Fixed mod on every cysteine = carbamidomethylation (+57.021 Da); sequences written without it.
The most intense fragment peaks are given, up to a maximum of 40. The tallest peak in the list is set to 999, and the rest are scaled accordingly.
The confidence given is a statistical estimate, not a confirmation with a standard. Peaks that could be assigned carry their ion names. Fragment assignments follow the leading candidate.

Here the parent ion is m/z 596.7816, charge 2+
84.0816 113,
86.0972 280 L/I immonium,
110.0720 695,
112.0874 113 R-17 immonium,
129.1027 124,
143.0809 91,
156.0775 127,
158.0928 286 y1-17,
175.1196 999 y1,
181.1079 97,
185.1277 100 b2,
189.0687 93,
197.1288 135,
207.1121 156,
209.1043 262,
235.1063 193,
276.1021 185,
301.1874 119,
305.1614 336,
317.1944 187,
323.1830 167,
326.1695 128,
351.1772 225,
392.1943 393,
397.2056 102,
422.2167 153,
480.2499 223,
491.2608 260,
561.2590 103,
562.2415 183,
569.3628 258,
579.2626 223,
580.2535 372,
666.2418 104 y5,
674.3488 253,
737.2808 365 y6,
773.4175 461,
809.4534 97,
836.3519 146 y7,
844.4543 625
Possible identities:
  LATAVANCGCR (prob. 0.99)
Mods: only the fixed ones; Precursor error: -0.2 ppm; Share of listed intensity explained: 25%; Organism: Streptomyces rimosus; Observed mass: 1191.549 Da

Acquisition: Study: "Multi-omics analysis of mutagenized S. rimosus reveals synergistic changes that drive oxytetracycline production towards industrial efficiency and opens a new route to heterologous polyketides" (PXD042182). Organism: Streptomyces rimosus subsp. rimosus. Sample details: material: cells. Protein cleavage by trypsin. Note that the instrument was Q Exactive HF. Processing: isotope clusters collapsed and converted to charge 1; other peaks left as measured.